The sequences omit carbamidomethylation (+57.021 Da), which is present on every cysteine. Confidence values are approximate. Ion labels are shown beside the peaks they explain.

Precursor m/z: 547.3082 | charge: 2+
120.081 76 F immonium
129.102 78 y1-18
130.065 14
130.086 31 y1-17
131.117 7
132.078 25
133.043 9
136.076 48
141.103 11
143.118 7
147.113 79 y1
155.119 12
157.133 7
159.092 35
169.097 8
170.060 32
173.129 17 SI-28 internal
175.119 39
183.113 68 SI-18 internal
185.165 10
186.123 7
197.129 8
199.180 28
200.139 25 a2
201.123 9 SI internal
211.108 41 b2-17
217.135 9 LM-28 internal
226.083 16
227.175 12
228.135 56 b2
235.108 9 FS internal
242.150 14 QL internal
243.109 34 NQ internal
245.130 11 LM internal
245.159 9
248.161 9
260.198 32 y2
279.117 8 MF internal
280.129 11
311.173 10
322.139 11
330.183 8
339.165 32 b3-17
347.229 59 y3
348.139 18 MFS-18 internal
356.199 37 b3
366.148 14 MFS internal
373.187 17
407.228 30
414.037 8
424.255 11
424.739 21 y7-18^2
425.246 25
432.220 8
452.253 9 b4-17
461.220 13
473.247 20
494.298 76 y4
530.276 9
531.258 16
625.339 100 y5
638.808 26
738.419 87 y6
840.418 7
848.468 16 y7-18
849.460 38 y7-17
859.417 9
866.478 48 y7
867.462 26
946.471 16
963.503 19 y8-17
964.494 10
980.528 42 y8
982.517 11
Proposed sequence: LNQLMFSIK [secure]
Mods: none | Elemental formula: C50H84N12O13S | Calculated monoisotopic mass: 1092.6002 Da | Precursor error: +1.5 ppm | Matched intensity: 65% | Bonds covered: 8 of 8 | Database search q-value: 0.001 | Measured neutral mass: 1092.602 Da

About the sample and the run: Enzyme used for proteolysis: trypsin. Spectrometer: Q Exactive HF.